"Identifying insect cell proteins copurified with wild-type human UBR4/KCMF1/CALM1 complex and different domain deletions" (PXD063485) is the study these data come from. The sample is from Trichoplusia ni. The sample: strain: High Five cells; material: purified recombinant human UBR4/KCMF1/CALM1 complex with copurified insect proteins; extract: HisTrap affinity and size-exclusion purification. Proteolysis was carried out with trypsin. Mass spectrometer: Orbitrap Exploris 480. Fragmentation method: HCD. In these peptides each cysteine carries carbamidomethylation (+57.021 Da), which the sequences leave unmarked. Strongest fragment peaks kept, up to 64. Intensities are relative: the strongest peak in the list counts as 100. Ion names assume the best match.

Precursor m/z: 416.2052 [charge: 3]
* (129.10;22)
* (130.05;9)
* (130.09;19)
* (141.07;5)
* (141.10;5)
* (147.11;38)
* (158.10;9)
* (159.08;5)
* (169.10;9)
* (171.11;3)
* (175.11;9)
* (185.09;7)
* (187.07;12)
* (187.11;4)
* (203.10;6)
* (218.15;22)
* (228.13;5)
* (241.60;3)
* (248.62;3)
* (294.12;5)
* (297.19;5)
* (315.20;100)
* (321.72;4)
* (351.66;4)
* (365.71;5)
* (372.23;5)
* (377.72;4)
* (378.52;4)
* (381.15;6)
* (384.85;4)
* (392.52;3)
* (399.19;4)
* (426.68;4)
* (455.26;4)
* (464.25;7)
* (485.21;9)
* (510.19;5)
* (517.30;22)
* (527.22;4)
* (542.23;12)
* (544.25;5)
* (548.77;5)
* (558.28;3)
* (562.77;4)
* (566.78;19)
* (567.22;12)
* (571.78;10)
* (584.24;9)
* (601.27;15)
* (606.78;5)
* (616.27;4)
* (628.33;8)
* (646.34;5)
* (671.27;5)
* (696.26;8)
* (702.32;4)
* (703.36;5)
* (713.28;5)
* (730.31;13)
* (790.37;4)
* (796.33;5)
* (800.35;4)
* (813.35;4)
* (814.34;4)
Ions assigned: 147.11 y1 +K; 218.15 y2 +A; 315.20 y3 +P; 158.10 y3^2+; 517.30 y5 +TT; 646.34 y6 +E; 703.36 y7 +G; 566.78 y11^2+; 544.25 b5; 601.27 b6 +G; 730.31 b7 +E; 129.10 y1-H2O; 130.09 y1-NH3; 297.19 y3-H2O; 628.33 y6-H2O; 527.22 b5-NH3; 584.24 b6-NH3; 713.28 b7-NH3; 813.35 b8-H2O; 814.34 b8-NH3; 542.23 b11-NH3^2+; 702.32 a7; 141.10 int(PA-CO); 159.08 int(EG-CO); 169.10 int(PA); 175.11 int(TT-CO); 185.09 int(TT-H2O); 187.07 int(EG); 203.10 int(TT)
Putative IDs:
  NGRSEGETTPAK, probability 99%
Calculated mass: 1245.5949 Da
Precursor error: -0.9 ppm
Matched intensity: 70%
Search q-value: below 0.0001
Taxon: Trichoplusia ni
Neutral mass: 1245.594 Da
Residues the ladder does not order: G2-E5